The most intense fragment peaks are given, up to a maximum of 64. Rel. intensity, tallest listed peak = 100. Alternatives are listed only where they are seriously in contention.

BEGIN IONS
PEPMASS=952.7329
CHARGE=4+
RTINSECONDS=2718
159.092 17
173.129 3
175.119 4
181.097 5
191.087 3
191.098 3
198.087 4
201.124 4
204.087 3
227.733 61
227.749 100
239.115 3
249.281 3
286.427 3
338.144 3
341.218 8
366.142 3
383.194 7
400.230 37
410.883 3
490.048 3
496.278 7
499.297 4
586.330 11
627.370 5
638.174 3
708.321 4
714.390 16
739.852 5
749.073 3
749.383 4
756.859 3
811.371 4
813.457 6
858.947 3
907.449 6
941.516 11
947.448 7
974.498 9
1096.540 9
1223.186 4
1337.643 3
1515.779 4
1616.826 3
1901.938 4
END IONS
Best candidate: EALSIIGDINTTTVSTPM(ox)PPPVDDSWLQVQSVPAGR (high, 90%)
Modified residues: oxidation on M18
Molecular formula: C166H267N43O57S
Explained intensity: 38%
Precursor neutral mass: 3806.902 Da
Order not fixed by the main ion series: E1-I6, G7-S15, P17-M18, P19-L27, P33-G35
Annotation: 400.230 y4; 159.092 immonium W; 714.390 y7; 941.516 y9; 586.330 y6; 974.498 y18++; 1096.540 y20++; 341.218 int. LQV; 383.194 b4-H2O; 496.278 b5-H2O; 813.457 y8; 627.370 b6; 175.119 y1; 499.297 y5; 1515.779 b15; 1616.826 b16

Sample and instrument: Tissue samples come in paired C and N pieces from nine donors (G2–G10), possibly cancer and adjacent normal tissue. Plasma and RB samples were processed in triplicate with additional pretreatment variants (SMSC, RPR). Proteolysis was carried out with trypsin. For these spectra the fragmentation method was HCD.